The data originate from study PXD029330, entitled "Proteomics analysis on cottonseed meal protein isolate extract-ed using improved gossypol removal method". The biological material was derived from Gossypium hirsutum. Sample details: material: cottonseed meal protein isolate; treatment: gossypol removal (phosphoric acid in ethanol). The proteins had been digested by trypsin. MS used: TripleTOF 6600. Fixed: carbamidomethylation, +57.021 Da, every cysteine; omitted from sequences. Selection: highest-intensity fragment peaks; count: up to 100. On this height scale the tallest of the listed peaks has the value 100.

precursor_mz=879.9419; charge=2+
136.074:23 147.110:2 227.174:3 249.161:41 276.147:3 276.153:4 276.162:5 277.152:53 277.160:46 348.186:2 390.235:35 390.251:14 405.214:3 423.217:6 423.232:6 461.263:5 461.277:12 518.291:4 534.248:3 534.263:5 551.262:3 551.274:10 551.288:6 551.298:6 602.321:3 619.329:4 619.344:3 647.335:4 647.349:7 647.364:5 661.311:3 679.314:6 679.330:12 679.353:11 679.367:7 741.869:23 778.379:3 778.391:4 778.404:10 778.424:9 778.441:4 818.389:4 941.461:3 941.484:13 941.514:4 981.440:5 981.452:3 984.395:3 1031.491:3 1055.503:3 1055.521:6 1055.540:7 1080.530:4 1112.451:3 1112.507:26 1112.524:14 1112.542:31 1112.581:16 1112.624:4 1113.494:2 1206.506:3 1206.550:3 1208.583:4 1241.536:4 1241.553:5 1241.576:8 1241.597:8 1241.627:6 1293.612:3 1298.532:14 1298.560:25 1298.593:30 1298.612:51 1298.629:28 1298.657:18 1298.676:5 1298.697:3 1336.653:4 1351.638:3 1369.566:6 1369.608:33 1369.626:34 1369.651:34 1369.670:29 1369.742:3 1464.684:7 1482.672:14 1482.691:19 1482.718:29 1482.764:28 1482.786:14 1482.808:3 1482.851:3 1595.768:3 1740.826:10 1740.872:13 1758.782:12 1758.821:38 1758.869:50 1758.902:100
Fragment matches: 147.110 y1 +K, 276.153 y2 +E, 423.217 y3 +F, 551.288 y4 +Q, 679.330 y5 +Q, 778.404 y6 +V, 941.484 y7 +Y, 1055.521 y8 +N, 1112.542 y9 +G, 1241.576 y10 +E, 1298.593 y11 +G, 1369.626 y12 +A, 1482.718 y13 +L, 741.869 y13++, 277.152 b2 +YL, 390.235 b3 +L, 461.277 b4 +A, 518.291 b5 +G, 647.335 b6 +E, 818.389 b8 +GN, 981.452 b9 +Y, 1080.530 b10 +V, 1208.583 b11 +Q, 1336.653 b12 +Q, 405.214 y3-H2O, 534.263 y4-NH3, 1351.638 y12-H2O, 1464.684 y13-H2O, 1595.768 b14-NH3, 249.161 a2, 619.344 a6, 136.074 imm. Y
Shortlist:
1. YLLAGEGNYVQQFEK: 99%
Modifications: none; Error: +3.9 ppm; Matched intensity: 33%; Bond coverage: 13 of 14; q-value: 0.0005; Residues the ladder does not order: Y1-L2